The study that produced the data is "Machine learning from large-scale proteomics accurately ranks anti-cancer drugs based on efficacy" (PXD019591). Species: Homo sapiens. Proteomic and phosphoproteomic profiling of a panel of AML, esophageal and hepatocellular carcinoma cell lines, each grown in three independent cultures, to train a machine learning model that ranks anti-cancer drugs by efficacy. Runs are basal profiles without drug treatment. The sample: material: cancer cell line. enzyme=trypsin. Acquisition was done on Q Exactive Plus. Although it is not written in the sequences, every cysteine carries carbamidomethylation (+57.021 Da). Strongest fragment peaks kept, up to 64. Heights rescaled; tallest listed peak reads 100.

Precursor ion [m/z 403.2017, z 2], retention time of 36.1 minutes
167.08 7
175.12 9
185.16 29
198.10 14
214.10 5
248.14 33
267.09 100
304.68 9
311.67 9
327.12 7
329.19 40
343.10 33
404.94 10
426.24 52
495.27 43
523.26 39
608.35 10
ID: VLS(+79.97)PPGR
Confidence: very high
Other candidates: -
Modifications: phosphorylation on S3; Chemical formula: C32H57N10O12P; Bonds covered: 3 of 6; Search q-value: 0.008; Taxon: Homo sapiens; Residues the ladder does not order: V1-S3, P5-G6
Assigned peaks: 175.12: y1+, 329.19: y3+, 426.24: y4+, 495.27: y5-H3PO4+, 248.14: y5-H3PO4++, 608.35: y6-H3PO4+, 304.68: y6-H3PO4++, 185.16: a2+